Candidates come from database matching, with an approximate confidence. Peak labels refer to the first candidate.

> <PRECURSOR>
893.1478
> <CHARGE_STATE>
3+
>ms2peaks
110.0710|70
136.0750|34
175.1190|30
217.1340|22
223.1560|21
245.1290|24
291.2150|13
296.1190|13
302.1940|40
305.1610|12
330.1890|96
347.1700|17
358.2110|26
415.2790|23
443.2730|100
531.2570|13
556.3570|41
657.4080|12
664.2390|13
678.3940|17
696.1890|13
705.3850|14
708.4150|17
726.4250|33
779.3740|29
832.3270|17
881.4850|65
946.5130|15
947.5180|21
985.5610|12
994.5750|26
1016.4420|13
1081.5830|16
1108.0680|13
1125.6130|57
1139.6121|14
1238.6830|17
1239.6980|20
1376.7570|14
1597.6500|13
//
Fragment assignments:
* 175.12 = y1
* 881.49 = y7
* 994.58 = y8
* 1125.61 = y9
* 1238.68 = y10
* 330.19 = b3
* 443.27 = b4
* 556.36 = b5
* 657.41 = b6
* 985.56 = b10
* 1139.61 = b12
* 947.52 = b18(2+)
* 305.16 = y2-17
* 726.43 = b7-18
* 302.19 = a3
* 415.28 = a4
* 217.13 = internal-PF-28
* 245.13 = internal-PF
* 358.21 = internal-LPF
* 110.07 = imm. H
* 136.08 = imm. Y
What it could be:
  (+144.10)-GGALLTSPSGPGYHIMLPFITTFR | secure
Chemical formula: C122[13C]3H193N30[15N]O32S
Precursor error: -0.1 ppm
Intensity explained: 72%
Backbone bonds with an ion: 12 of 23
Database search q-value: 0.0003
Source protein: Erlin-1 (Erlin1, Q91X78)
Measured neutral mass: 2676.422 Da

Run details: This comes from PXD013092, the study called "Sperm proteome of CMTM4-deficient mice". Organism: Mus musculus. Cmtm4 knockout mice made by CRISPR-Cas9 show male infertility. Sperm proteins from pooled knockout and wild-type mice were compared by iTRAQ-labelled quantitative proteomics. Conditions of this sample: material: sperm; itraq mix: Cmtm4 knockout and wild type. Digestion protease: trypsin. Mass spectrometer: Q Exactive.